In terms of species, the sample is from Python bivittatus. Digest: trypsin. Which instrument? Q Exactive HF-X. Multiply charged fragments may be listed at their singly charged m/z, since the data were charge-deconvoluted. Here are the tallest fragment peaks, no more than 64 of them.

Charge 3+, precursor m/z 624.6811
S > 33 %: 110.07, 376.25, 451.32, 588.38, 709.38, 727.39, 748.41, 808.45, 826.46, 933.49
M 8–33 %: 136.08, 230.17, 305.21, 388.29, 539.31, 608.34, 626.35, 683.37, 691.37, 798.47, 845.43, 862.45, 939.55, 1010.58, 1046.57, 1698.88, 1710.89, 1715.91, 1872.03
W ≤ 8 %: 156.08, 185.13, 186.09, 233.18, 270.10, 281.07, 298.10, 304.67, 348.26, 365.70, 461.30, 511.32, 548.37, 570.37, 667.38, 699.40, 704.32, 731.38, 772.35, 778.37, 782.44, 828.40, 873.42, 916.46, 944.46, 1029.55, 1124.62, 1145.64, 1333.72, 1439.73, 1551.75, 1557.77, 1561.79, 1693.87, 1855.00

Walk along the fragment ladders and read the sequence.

Neutral mass 1871.021 Da (precursor m/z 624.6811, 3+).

y ions: C-terminus first, starting mass water plus a proton (19.018):
y1 451.32: +432.30 = K(+304.21)
y2 588.38: +137.06 = H
y3 748.41: +160.03 = C(+57.02)
y4 862.45: +114.04 = N
y5 933.49: +71.04 = A
y6 1046.57: +113.08 = L/I
y7 1145.64: +99.07 = V
y9 1333.72: +188.08 = a mass that would fit G + M, or S + T
From the final y ion to the whole peptide (MH+): 538.31 = a mass that would fit A + Y, or F + S, or H + P, after taking off the terminal +304.21

b ladder, starting at 1.007 for a proton, read from the N-terminus:
b1 376.25: +375.24 = A with the terminal +304.21
b2 539.31: +163.06 = Y
b3 626.35: +87.04 = S
b4 727.39: +101.04 = T
b5 826.46: +99.07 = V
b6 939.55: +113.09 = L/I
b7 1010.58: +71.03 = A
b8 1124.62: +114.04 = N
End of the b ladder to MH+ - H2O: 729.40 = a gap (residues unknown)

So the match is [TMTpro]-AYSTVIANC[Carbamidomethyl]HK[TMTpro], and its mass works out to 1871.022 Da. Note that the steps do not separate L from I.

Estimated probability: 99%
Interpreted peaks: 451.32 y1; 588.38 y2; 748.41 y3; 862.45 y4; 933.49 y5; 1046.57 y6; 1145.64 y7; 1333.72 y9; 376.25 b1; 539.31 b2; 626.35 b3; 727.39 b4; 826.46 b5; 939.55 b6; 1010.58 b7; 1124.62 b8; 570.37 y2-H2O; 731.38 y3-NH3; 845.43 y4-NH3; 916.46 y5-NH3; 1029.55 y6-NH3; 608.34 b3-H2O; 709.38 b4-H2O; 808.45 b5-H2O; 348.26 a1; 511.32 a2; 699.40 a4; 798.47 a5; 1872.03 precursor; 185.13 int. IA; 186.09 int. AN; 270.10 int. C[Carbamidomethyl]H-CO; 298.10 int. C[Carbamidomethyl]H; 110.07 imm(H); 136.08 imm(Y); 305.21 whole tag